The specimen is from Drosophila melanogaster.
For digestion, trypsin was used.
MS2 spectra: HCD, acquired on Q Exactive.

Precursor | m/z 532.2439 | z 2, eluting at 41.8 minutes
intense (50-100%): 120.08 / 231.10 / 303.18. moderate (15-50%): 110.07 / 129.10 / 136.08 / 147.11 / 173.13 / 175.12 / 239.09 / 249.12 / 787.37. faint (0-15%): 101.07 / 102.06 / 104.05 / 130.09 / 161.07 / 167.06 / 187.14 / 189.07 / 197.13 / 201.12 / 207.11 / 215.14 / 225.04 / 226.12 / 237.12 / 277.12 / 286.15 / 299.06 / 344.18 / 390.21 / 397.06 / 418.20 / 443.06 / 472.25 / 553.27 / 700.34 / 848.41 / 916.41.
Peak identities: y(1) +R = 175.12; y(2) +Q = 303.18; y(3) +S = 390.21; y(4) +Y = 553.27; y(5) +F = 700.34; y(6) +S = 787.37; y(7) +E = 916.41; b(2) +FE = 277.12; y(2)-NH3 = 286.15; a(2) = 249.12; Imm-Q = 101.07; Imm-E = 102.06; Imm-F = 120.08; Imm-Y = 136.08
Proposed peptide: FESFYSQR (99%)
Chemical formula: C49H66N12O15
Calculated monoisotopic mass: 1062.4771 Da
Mass error: -3.6 ppm
Matched intensity: 47%
Bonds covered: 7 of 7
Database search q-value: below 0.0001